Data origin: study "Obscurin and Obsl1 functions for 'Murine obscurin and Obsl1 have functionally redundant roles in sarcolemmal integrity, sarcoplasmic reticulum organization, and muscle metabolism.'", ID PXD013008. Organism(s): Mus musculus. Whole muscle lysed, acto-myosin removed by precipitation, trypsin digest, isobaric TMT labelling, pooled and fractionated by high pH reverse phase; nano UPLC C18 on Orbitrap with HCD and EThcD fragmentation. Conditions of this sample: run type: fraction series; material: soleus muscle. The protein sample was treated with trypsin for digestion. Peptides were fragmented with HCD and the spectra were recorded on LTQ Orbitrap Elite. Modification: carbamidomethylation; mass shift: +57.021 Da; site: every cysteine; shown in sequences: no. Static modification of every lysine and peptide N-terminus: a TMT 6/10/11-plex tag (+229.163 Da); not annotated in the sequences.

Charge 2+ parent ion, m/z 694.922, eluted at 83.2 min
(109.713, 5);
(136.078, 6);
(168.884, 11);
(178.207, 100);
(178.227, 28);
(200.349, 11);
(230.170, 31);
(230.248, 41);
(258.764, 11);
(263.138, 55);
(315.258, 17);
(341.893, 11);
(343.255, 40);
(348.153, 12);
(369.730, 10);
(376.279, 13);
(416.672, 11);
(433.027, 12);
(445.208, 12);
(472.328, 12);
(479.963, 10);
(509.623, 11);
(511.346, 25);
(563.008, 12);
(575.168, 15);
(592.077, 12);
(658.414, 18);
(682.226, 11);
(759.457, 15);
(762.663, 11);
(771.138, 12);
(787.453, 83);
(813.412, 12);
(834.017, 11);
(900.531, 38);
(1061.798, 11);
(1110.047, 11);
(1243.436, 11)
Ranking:
- LPAFELLIPF	0.99
Molecular formula: C68[13C]4H110N11[15N]O15; Intensity explained: 45%; Cleavages seen: 6 of 9; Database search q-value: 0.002; Precursor neutral mass: 1387.829 Da; Peptide ends: one end was not made by the enzyme; Stretches of unproven order: P2-A3, P9-F10
Ion assignments: 230.170 -> tag ion, 263.138 -> y2, 315.258 -> a1, 343.255 -> b1, 348.153 -> int AFE, 445.208 -> int PAFE, 511.346 -> b3, 658.414 -> b4, 759.457 -> a5, 787.453 -> b5, 900.531 -> b6